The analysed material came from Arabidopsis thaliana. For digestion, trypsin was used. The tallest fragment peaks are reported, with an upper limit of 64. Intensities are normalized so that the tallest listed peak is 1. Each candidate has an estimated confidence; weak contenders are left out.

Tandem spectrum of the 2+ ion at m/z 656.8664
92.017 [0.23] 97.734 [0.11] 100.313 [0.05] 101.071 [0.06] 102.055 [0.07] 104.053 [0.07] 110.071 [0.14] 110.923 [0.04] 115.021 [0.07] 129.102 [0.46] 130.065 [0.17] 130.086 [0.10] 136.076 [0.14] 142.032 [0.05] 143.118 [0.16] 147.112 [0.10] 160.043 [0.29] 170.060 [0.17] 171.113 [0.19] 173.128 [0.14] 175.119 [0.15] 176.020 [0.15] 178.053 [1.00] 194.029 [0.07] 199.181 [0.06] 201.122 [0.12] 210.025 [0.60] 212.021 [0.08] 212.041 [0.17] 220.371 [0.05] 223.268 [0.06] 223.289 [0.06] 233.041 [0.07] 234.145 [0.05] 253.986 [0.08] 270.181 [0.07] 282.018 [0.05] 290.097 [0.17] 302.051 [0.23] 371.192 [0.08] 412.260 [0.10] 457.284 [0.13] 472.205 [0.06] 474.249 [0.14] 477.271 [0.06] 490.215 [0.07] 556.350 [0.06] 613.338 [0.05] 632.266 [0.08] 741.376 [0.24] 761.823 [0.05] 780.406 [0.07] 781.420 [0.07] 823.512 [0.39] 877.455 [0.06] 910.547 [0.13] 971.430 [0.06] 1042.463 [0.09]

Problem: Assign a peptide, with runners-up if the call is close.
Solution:
1. SSDLSPAVVPGRK, 99%

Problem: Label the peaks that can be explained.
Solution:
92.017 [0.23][?] 97.734 [0.11][?] 100.313 [0.05][?] 101.071 [0.06][?] 102.055 [0.07][?] 104.053 [0.07][?] 110.071 [0.14][?] 110.923 [0.04][?] 115.021 [0.07][?] 129.102 [0.46][y_1-H2O] 130.065 [0.17][?] 130.086 [0.10][y_1-NH3] 136.076 [0.14][?] 142.032 [0.05][?] 143.118 [0.16][?] 147.112 [0.10][y_1] 160.043 [0.29][?] 170.060 [0.17][?] 171.113 [0.19][?] 173.128 [0.14][?] 175.119 [0.15][?] 176.020 [0.15][?] 178.053 [1.00][?] 194.029 [0.07][?] 199.181 [0.06][?] 201.122 [0.12][?] 210.025 [0.60][?] 212.021 [0.08][?] 212.041 [0.17][?] 220.371 [0.05][?] 223.268 [0.06][?] 223.289 [0.06][?] 233.041 [0.07][?] 234.145 [0.05][?] 253.986 [0.08][?] 270.181 [0.07][?] 282.018 [0.05][?] 290.097 [0.17][b_3] 302.051 [0.23][?] 371.192 [0.08][?] 412.260 [0.10][y_8(2+)] 457.284 [0.13][y_4] 472.205 [0.06][b_5-H2O] 474.249 [0.14][?] 477.271 [0.06][?] 490.215 [0.07][b_5] 556.350 [0.06][y_5] 613.338 [0.05][y_12(2+)] 632.266 [0.08][?] 741.376 [0.24][?] 761.823 [0.05][?] 780.406 [0.07][?] 781.420 [0.07][?] 823.512 [0.39][y_8] 877.455 [0.06][?] 910.547 [0.13][y_9] 971.430 [0.06][?] 1042.463 [0.09][?]

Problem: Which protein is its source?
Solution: Nuclear-pore anchor (NUA, A4GSN8), residues 659 to 671 (not unique: other genes encoding it, 2).

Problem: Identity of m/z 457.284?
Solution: At m/z 457.284 the ion is y_4, which denotes the last 4 residues (PGRK), charge 1+.

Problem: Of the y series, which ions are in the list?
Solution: y1, y4, y5, y8, y9 and y12.

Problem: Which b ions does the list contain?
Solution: b3 and b5.